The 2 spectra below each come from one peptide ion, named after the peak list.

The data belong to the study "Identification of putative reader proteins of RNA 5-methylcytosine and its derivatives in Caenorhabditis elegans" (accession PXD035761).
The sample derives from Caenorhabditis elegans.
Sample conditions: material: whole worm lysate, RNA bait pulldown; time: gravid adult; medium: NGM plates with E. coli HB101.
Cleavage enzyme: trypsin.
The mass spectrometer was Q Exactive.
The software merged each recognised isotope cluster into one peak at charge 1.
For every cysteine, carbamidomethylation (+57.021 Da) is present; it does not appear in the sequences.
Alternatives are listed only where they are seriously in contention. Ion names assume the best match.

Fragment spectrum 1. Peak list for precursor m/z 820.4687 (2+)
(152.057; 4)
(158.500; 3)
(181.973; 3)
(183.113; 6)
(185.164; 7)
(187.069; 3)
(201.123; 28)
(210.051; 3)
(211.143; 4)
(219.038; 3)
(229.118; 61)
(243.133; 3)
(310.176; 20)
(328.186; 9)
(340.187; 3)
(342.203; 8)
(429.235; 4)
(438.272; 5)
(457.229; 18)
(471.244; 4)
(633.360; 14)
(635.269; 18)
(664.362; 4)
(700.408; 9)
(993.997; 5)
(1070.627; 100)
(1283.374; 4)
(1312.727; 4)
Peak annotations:
- y5, 633.360
- y9, 1070.627
- b2, 229.118
- b3, 328.186
- b4, 457.229
- b3-H2O, 310.176
- a2, 201.123
- a4, 429.235
- internal-LP, 211.143
- internal-EL, 243.133
- internal-ELP, 340.187
- internal-VEL, 342.203
- internal-PLIN, 438.272
- internal-PLINPE, 664.362
Putative IDs:
#1 EVVELPLINPELFK (probable)
Matched intensity: 79% | Protein's organism: Caenorhabditis elegans

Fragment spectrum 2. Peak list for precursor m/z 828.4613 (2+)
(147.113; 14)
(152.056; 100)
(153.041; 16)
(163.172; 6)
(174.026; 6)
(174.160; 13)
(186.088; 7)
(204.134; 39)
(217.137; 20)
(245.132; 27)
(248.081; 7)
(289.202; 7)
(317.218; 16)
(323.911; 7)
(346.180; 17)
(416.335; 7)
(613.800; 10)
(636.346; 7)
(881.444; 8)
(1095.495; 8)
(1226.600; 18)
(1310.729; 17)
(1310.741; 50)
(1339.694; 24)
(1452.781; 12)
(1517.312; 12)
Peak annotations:
- y1, 147.113
- y2, 204.134
- y3, 317.218
- y12, 1310.741
- b2, 245.132
- b3, 346.180
- b12, 1339.694
- b13, 1452.781
- b8-NH3, 881.444
- a2, 217.137
Putative IDs:
#1 MLTPLGREQAELLGK (probable)
Matched intensity: 48% | Protein's organism: Caenorhabditis elegans